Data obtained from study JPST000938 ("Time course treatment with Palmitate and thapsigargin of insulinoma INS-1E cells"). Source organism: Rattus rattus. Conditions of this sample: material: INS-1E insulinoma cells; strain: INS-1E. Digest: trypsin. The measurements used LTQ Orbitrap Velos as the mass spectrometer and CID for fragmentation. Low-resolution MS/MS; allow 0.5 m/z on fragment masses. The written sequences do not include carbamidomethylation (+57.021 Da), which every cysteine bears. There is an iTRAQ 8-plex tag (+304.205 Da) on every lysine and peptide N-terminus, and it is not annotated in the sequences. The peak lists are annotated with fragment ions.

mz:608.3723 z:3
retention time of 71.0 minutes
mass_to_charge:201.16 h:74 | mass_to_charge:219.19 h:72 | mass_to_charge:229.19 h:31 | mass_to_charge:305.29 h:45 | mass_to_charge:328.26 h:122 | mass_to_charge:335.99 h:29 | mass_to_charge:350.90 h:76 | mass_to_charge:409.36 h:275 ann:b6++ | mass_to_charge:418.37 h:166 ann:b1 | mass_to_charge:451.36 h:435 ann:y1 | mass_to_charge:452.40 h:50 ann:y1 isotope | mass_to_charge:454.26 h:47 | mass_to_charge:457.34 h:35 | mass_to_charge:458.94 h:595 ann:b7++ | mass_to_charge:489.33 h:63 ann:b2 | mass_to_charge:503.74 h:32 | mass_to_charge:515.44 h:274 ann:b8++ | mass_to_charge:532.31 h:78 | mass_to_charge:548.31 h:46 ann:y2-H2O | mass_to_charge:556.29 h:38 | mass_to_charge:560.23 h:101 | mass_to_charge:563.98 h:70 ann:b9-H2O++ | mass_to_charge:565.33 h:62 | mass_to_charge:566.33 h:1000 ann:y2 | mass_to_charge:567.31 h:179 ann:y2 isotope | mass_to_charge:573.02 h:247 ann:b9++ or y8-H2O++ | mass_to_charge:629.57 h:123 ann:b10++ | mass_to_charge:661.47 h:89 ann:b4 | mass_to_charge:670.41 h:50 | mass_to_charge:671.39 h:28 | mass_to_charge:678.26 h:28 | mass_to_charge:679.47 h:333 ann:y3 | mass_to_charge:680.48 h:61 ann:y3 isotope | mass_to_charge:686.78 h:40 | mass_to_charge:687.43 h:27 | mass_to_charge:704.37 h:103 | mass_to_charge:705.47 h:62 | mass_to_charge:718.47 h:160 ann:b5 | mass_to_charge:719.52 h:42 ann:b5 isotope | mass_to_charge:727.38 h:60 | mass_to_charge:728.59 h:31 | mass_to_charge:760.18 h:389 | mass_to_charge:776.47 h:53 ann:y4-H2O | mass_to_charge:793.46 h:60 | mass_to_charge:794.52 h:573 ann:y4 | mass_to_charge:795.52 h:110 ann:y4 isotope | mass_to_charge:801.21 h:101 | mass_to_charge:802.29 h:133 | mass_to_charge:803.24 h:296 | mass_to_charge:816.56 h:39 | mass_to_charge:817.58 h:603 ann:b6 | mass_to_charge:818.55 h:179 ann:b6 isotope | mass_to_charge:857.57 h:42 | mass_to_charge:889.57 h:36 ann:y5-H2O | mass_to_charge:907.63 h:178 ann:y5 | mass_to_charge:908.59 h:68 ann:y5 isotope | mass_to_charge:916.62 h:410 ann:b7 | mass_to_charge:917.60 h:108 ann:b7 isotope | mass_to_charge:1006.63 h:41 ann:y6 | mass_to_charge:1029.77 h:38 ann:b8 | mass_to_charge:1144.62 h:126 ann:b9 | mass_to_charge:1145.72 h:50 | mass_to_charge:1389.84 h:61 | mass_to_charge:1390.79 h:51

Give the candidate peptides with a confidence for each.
{"IAATGVVLDLDK": "very strong, 99%"}

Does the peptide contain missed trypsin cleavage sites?
Missed sites: 0.

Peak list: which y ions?
y1, y2, y3, y4, y5 and y6.

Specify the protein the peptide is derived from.
BMS1 ribosome biogenesis factor (Bms1, A0A096MJ94, Rattus norvegicus), residues 1010 to 1021.